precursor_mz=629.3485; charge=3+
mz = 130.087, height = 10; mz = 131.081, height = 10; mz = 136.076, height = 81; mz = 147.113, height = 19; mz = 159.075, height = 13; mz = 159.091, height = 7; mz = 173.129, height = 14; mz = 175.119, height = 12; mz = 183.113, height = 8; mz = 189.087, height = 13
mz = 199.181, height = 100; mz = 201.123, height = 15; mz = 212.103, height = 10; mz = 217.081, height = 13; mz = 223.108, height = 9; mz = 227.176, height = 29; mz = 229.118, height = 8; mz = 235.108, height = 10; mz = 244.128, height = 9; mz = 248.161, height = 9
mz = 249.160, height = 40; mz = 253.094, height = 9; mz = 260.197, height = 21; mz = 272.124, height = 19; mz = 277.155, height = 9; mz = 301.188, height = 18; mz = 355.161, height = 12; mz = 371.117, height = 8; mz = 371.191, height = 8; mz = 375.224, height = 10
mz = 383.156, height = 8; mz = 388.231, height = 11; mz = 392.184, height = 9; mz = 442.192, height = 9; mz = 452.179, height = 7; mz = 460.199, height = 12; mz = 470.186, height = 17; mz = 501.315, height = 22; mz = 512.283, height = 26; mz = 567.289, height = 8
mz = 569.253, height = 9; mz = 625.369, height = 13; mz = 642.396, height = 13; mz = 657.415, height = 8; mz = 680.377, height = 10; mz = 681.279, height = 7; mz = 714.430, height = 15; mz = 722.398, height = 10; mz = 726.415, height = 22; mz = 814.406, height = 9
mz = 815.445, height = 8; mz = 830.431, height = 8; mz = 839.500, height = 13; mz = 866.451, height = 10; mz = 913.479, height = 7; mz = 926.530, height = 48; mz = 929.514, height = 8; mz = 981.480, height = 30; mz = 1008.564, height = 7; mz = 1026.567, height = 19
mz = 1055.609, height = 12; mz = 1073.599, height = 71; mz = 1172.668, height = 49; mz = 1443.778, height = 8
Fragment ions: y1 (147.113); y2 (260.197); y3 (375.224); y4 (512.283); y5 (625.369); y6 (726.415); y7 (839.500); y8 (926.530); y9 (1073.599); y10 (1172.668); y13 (1443.778); y13++ (722.398); y15++ (830.431); b2 (227.176); y1-NH3 (130.087); a2 (199.181); internal-LS-CO (173.129); internal-LS-H2O (183.113); internal-SE-CO (189.087); internal-LS (201.123); internal-SE (217.081); internal-DL (229.118); internal-FS (235.108); internal-HD (253.094); internal-N(+0.98)GV (272.124); internal-N(+0.98)GVV (371.191)
Interpretation: ILSEN(+0.98)GVVFSLTLHDLK (high, 95%)
Mods: deamidation on N5 | Chemical formula: C86H140N20O27 | Calculated mass: 1885.0197 Da | Precursor error: +2.1 ppm | Share of listed intensity explained: 52% | Backbone bonds with an ion: 12 of 16 | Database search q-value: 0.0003 | Residues the ladder does not order: S3-E4, N5-V7

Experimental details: Organism(s): Maribacter sp. MAR_2009_72. Sample details: strain: MAR_2009_72 (DSM 29384); material: cells; medium: HaHa_100V with 0.3 g/L casamino acids; treatment: galactose; dose: 2 g/L; time: harvest at OD600 0.25. Proteins were subjected to digestion with trypsin. Fragment spectra were generated by HCD and measured on Q Exactive HF.